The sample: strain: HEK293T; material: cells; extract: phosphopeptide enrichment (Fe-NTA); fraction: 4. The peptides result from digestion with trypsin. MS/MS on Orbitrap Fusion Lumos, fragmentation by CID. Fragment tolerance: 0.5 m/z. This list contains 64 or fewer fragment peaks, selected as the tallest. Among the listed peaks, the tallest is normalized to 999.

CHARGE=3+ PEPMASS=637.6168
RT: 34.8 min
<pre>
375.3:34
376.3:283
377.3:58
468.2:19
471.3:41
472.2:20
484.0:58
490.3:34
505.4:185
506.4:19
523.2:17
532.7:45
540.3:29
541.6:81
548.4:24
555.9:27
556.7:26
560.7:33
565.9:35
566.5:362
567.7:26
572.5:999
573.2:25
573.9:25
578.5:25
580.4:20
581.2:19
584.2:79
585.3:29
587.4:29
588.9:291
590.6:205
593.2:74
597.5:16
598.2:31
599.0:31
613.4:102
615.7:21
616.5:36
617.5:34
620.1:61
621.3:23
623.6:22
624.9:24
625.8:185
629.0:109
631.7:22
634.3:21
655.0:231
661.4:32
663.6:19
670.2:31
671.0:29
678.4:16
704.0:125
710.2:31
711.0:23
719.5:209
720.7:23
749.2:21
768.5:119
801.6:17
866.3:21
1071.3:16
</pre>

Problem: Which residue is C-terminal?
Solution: It is lysine (K).

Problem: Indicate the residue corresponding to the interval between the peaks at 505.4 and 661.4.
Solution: The separation is 156.0, consistent with arginine (R) at residue mass 156.1.

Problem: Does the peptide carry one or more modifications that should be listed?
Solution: Reportable modification: yes; a TMT 6/10/11-plex tag on the N-terminus, oxidation on M1, phosphorylation on S6, phosphorylation on S10 and a TMT 6/10/11-plex tag on K11.

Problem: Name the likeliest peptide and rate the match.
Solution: (+229.16)-M(+15.99)QRADS(+79.97)EQPS(+79.97)K(+229.16) (95%)

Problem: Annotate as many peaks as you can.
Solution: 376.3 = y1, 590.6 = y7++, 625.8 = y8++, 704.0 = y9++, 505.4 = b2, 661.4 = b3, 572.5 = b7++, 541.6 = y7-H3PO4++, 655.0 = y9-H3PO4++, 587.4 = b8-H3PO4++, 719.5 = b10-H3PO4++, 768.5 = y4 or b10++, 506.4 = b2 13C